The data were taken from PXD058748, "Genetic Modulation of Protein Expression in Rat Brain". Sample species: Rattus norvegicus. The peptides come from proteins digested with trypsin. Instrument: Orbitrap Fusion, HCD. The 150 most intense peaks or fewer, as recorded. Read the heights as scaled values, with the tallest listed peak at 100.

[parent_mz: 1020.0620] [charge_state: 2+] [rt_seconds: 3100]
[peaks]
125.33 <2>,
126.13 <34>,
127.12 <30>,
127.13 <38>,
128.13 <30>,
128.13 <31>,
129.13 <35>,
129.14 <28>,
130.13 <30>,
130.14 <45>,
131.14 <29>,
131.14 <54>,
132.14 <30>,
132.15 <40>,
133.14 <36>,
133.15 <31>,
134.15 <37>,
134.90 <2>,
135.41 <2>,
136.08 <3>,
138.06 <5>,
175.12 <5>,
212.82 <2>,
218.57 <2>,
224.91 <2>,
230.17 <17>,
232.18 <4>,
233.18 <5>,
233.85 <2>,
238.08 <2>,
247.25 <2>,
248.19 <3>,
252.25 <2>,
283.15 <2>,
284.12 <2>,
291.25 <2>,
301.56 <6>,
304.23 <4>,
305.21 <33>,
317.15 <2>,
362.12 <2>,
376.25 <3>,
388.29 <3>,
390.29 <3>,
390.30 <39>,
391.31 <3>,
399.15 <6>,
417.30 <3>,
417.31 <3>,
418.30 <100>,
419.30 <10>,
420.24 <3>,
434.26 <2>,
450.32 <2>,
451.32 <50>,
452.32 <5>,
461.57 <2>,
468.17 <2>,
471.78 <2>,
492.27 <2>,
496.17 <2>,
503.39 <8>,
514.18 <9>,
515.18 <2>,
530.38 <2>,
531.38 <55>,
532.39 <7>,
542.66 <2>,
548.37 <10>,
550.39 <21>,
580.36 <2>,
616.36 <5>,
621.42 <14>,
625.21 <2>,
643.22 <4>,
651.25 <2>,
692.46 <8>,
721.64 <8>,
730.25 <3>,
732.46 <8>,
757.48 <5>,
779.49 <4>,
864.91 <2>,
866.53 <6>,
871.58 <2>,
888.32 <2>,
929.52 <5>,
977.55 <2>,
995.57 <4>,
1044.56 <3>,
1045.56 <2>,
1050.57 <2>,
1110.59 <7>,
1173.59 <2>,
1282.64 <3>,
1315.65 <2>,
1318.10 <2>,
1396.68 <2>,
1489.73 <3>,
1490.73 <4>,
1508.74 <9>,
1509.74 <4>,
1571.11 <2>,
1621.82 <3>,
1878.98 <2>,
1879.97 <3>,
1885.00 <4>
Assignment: (tmtpro)-LLPEGDDESSAAVK(tmtpro)
Posterior probability: 99%
Alternative assignments: -
Modifications: a TMTpro tag on the N-terminus and a TMTpro tag on K14 | Formula: C76[13C]14H149N17[15N]4O31 | Theoretical neutral mass: 2038.1079 Da | Precursor error: +0.7 ppm | Protein: Nidogen-2 (Nid2, B5DFC9) | Protein's organism: Rattus norvegicus | Neutral mass: 2038.109 Da | Order not shown by the fragments: P3-E4, G5-D6
Assigned peaks:
418.30,b1
531.38,b2
131.14,reporter
451.32,y1
130.14,reporter
132.15,reporter
390.30,a1
127.13,reporter
134.15,reporter
133.14,reporter
129.13,reporter
126.13,reporter
305.21,tag ion
133.15,reporter
128.13,reporter
132.14,reporter
127.12,reporter
130.13,reporter
128.13,reporter
131.14,reporter
129.14,reporter
550.39,y2
621.42,y3
419.30,b1 13C
1508.74,y12
514.18,int PEGDD
503.39,a2
692.46,y4
532.39,b2 13C
1110.59,y8
399.15,int PEGD
866.53,y6
929.52,b6
757.48,b4
452.32,y1 13C
995.57,y7
643.22,int PEGDDE
1490.73,y12-H2O
779.49,y5
1509.74,y12 13C
391.31,a1 13C
1621.82,y13
1044.56,b7
1282.64,y10
1489.73,b12
977.55,y7-H2O
1173.59,b8
1045.56,b7 13C
317.15,int SSAA
515.18,int PEGDD 13C
284.12,int PEG